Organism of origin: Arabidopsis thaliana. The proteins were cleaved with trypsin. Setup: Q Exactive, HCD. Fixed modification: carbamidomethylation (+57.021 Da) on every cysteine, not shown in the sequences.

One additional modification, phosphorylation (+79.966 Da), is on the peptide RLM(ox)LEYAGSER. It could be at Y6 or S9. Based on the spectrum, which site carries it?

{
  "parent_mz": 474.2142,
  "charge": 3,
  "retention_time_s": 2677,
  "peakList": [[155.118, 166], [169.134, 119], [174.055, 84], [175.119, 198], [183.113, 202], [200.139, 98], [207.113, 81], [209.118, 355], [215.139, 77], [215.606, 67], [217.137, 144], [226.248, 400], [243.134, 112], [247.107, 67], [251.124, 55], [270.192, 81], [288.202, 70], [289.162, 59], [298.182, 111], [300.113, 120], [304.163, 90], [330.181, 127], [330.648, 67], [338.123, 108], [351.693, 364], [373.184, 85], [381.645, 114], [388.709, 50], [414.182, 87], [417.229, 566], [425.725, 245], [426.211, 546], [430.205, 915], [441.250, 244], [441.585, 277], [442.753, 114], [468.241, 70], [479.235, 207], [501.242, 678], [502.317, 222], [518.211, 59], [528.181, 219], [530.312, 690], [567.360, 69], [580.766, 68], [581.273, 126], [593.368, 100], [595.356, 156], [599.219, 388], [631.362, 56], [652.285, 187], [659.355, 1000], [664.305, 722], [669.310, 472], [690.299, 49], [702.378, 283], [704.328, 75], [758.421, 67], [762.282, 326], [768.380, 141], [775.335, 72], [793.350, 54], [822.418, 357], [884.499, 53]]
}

Putting the modification on S9 matches y(4)+ at 528.181, y(5)+ at 599.219 and b(6)+ at 822.418; putting it on Y6 does not. Site: S9. Peptide: RLM(ox)LEYAGS(ph)ER.

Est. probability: 99%
Annotation:
* 175.119 = y(1)+
* 209.118 = b(3)++
* 215.139 = LE-CO internal
* 215.606 = y(4)-H3PO4++
* 243.134 = LE internal
* 251.124 = y(5)-H3PO4++
* 270.192 = b(2)+
* 300.113 = y(5)++
* 304.163 = y(2)+
* 330.181 = b(5)++
* 373.184 = y(3)-H3PO4+
* 381.645 = y(6)++
* 417.229 = b(3)+
* 430.205 = y(4)-H3PO4+
* 501.242 = y(5)-H3PO4+
* 502.317 = a(4)+
* 528.181 = y(4)+
* 530.312 = b(4)+
* 595.356 = b(5)-CH4SO+
* 599.219 = y(5)+
* 631.362 = a(5)+
* 659.355 = b(5)+
* 664.305 = y(6)-H3PO4+
* 758.421 = b(6)-CH4SO+
* 762.282 = y(6)+
* 793.350 = y(7)-H3PO4+
* 822.418 = b(6)+